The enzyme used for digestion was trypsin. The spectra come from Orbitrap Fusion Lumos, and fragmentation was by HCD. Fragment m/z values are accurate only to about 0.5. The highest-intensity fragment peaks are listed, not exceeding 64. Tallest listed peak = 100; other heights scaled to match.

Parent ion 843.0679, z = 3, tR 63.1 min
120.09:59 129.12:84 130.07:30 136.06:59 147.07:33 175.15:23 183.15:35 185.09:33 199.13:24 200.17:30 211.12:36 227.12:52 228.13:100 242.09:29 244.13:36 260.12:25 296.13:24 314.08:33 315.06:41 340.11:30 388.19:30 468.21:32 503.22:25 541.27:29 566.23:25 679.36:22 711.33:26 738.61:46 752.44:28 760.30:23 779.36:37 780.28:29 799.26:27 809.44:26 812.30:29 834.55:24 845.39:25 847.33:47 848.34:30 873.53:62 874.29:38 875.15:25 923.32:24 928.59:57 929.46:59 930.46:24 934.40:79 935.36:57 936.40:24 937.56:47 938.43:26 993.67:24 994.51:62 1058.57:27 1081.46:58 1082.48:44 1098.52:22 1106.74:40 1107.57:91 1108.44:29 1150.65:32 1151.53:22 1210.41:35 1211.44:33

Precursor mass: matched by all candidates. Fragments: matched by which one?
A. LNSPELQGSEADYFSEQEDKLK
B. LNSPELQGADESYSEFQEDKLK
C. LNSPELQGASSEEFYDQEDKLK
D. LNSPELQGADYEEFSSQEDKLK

D, i.e. LNSPELQGADYEEFSSQEDKLK.

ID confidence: 99%
Fragment matches:
  228.13 b2
  934.40 y8
  873.53 y15^2
  136.06 imm. Y
  120.09 imm. F
  1081.46 y9
  935.36 y8 13C
  847.33 y7
  937.56 y16^2
  738.61 y19^3
  1082.48 y9 13C
  315.06 b3
  1106.74 y19^2
  1210.41 y10
  147.07 y1
  1211.44 y10 13C
  1150.65 y20^2
  848.34 y7 13C
  388.19 y3
  242.09 y2-18
  541.27 b5 or y9^2
  1058.57 y18^2
  809.44 y13^2
  260.12 y2
  503.22 y4
  760.30 y6